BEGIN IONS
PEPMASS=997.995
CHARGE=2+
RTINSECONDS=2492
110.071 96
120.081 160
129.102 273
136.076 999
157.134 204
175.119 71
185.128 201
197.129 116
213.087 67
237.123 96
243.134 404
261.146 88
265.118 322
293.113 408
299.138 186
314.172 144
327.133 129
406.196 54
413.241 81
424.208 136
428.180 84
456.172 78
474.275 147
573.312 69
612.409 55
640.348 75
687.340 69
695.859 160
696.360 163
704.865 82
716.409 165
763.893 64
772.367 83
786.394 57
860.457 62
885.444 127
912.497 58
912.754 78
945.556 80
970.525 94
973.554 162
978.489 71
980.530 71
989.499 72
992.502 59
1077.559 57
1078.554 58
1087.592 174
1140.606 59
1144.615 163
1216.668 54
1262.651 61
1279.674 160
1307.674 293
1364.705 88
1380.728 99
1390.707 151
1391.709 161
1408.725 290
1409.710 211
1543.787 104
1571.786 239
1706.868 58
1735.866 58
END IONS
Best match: ALEVFRSGLNGYTYYEL [confident]
Modifications: none
Monoisotopic mass: 1993.9785 Da
Bonds covered: 12 of 16
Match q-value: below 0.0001
Protein: Biosynthetic arginine decarboxylase (speA, B2UM33)
Residues: 629-645
Neutral mass: 1993.975 Da
Order taken from the database: A1-L2, F5-R6, S7-G8, E16-L17
Fragment assignments:
mz,ion
261.15,y2+ +EL
424.21,y3+ +Y
185.13,b2+ +AL
314.17,b3+ +E
413.24,b4+ +V
716.41,b6+ +FR
860.46,b8+ +SG
973.55,b9+ +L
1087.59,b10+ +N
1144.62,b11+ +G
1307.67,b12+ +Y
1408.73,b13+ +T
704.87,b13++
1571.79,b14+ +Y
786.39,b14++
243.13,y2-H2O+
406.20,y3-H2O+
1390.71,b13-H2O+
1391.71,b13-NH3+
695.86,b13-H2O++
157.13,a2+
945.56,a9+
1279.67,a12+
1380.73,a13+
1543.79,a14+
237.12,internal-YT-CO
265.12,internal-YT
293.11,internal-YE
299.14,internal-YY-CO
327.13,internal-YY
428.18,internal-YTY
120.08,imm F
136.08,imm Y
696.36,b13-H2O++ M+1

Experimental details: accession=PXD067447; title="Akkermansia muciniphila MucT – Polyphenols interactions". The sample was sourced from Akkermansia muciniphila ATCC BAA-835. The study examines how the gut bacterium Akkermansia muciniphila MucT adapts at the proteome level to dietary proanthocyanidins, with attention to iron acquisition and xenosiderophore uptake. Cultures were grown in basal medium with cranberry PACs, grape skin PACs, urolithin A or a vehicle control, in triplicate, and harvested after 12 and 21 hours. Experimental condition: strain: MucT (ATCC BAA-835); material: cells; medium: basal medium; treatment: vehicle control; time: 21 h. The protein sample was treated with trypsin for digestion. Note that the data were acquired on Orbitrap Exploris 480 with HCD fragmentation.